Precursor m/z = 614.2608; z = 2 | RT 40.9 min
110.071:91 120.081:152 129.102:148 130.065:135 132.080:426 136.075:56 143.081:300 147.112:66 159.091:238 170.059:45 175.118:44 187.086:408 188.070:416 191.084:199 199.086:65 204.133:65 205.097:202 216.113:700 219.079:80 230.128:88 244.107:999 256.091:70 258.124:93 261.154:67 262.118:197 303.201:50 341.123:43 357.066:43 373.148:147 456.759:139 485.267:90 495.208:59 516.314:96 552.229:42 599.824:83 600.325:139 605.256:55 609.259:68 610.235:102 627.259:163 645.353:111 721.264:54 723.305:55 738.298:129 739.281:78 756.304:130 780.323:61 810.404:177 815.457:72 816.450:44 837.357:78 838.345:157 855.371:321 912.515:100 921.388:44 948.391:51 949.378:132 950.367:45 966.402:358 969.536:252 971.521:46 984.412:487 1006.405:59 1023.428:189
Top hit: GWEVEHGGNGW
Estimated confidence: secure, 99%
Other contenders: none
Precursor mass error: -2.8 ppm; Explained intensity: 55%; Backbone bonds with an ion: 6 of 10; Source protein: F-box only protein 17 (FBXO17, Q96EF6); Position in protein: 121-131; Species: Homo sapiens; Precursor neutral mass: 1226.507 Da; Residues the ladder does not order: G1-W2, H6-N9
Identified fragments: 110.07 (Imm-H); 159.09 (Imm-W); 187.09 (y1-H2O); 205.10 (y1); 216.11 (a2); 244.11 (b2); 262.12 (y2); 373.15 (b3); 605.26 (precursor-H2O++); 610.24 (y6-NH3); 627.26 (y6); 738.30 (y7-H2O); 739.28 (y7-NH3); 756.30 (y7); 837.36 (y8-H2O); 838.35 (y8-NH3); 855.37 (y8); 948.39 (b9-H2O); 949.38 (b9-NH3); 966.40 (b9); 984.41 (y9); 1006.41 (b10-NH3); 1023.43 (b10)

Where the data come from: Organism(s): Homo sapiens. Peptide fragmentation: HCD.